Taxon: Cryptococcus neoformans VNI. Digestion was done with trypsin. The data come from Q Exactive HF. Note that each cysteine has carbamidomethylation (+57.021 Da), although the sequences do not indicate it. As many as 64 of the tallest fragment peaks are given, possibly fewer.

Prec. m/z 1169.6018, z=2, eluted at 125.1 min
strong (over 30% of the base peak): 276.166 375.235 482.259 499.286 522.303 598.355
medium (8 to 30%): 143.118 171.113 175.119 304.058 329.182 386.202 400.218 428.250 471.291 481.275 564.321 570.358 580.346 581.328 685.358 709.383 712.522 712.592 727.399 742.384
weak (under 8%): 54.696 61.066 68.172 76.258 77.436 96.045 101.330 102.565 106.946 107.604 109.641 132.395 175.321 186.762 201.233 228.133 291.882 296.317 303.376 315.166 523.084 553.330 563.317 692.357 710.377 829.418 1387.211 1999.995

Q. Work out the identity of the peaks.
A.
y1 175.119
y2 276.166
y3 375.235
y4 522.303
y6 742.384
y7 829.418
b2 171.113
b4 386.202
b5 499.286
b6 598.355
b7 727.399
b5-H2O 481.275
b5-NH3 482.259
b6-H2O 580.346
b6-NH3 581.328
b7-H2O 709.383
b7-NH3 710.377
a2 143.118
a5 471.291
a6 570.358
int NL 228.133
int VTN 315.166
int TNL 329.182
int VTNL 428.250

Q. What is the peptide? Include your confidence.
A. AVTNLVEQTPDEVLSGYFVTR
Chance of being right: 0.99
Close rivals: nothing close

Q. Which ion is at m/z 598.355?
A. m/z 598.355 is identified as b6, representing the first 6 residues (AVTNLV), charge 1+.